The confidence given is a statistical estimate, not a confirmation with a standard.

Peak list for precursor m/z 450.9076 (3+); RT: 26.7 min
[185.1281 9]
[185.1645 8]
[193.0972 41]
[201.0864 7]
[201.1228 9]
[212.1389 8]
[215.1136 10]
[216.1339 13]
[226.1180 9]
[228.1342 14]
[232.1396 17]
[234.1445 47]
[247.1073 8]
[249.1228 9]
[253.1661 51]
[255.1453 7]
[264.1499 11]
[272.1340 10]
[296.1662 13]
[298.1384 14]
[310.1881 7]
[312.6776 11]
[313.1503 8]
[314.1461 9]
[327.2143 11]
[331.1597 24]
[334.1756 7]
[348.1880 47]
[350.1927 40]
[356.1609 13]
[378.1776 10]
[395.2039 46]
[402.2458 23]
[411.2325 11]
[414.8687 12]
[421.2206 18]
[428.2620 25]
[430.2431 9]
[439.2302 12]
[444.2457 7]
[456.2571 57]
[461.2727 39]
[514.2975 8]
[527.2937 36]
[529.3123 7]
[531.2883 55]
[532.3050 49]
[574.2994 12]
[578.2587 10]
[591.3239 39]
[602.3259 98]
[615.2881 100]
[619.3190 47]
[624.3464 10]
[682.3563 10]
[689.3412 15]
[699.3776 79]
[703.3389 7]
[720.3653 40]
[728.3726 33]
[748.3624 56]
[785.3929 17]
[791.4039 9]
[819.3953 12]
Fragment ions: 234.14 -> y2, 348.19 -> y3, 461.27 -> y4, 532.31 -> y5, 327.21 -> b2, 456.26 -> b3, 619.32 -> b4, 748.36 -> b5, 819.40 -> b6, 216.13 -> y2-H2O, 331.16 -> y3-NH3, 444.25 -> y4-NH3, 514.30 -> y5-H2O, 310.19 -> b2-NH3, 439.23 -> b3-NH3, 428.26 -> a3, 591.32 -> a4, 720.37 -> a5, 791.40 -> a6, 578.26 -> REYE internal
Proposed peptides:
1) [Carbamidomethyl]-LREYEAALNSK, 65%
2) something else, 35%
Observed mass: 1349.701 Da

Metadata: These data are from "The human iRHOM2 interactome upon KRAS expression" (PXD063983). This one is from Homo sapiens. The sample: material: cells (anti-HA immunoprecipitate); genotype: HA-iRhom2 wild type; treatment: GFP control; medium: DMEM high glucose with 10% FBS; extract: anti-HA pull-down, on-bead tryptic digest. Digestion protease: trypsin. Spectra from Q Exactive, fragmentation method HCD.